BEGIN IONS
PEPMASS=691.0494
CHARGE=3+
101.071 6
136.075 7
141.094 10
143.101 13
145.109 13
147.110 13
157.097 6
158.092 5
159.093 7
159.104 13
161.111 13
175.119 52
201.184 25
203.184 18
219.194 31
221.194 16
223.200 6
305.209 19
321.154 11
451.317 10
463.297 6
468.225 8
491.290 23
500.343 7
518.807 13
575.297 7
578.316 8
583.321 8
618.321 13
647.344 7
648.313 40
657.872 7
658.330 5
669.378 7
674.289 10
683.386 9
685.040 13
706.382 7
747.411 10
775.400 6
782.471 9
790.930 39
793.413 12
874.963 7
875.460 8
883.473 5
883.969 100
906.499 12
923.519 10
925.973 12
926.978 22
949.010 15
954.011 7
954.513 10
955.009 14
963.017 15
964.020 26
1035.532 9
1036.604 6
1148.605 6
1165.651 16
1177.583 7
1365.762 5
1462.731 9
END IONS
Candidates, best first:
- (+304.21)-WSQSIELSK(+304.21)NDR: high, 99%
Modifications: an iTRAQ 8-plex tag on the N-terminus and an iTRAQ 8-plex tag on K9
Formula: C76[13C]14H147N25[15N]2O28
Bond coverage: 8 of 11
Measured neutral mass: 2070.126 Da
Stretches of unproven order: S8-D11
Peak annotations: 175.119 (y1), 790.930 (y11^2), 491.290 (b1), 1165.651 (y7), 949.010 (b11^2), 685.040 (prec-H2O^3), 518.807 (y6^2), 793.413 (b4), 906.499 (b5), 923.519 (y5), 747.411 (y10^2), 1035.532 (b6), 683.386 (y9^2), 583.321 (y7^2), 578.316 (b2), 159.093 (W immonium), 706.382 (b3), 463.297 (a1), 1036.604 (y6), 101.071 (Q immonium), 775.400 (b4-H2O), 1365.762 (y9), 158.092 (y1-NH3)

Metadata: The sample material stems from Phaeodactylum tricornutum. Conditions of this sample: material: cells. Peptides were produced with trypsin as the protease. The instrument was LTQ Orbitrap Velos.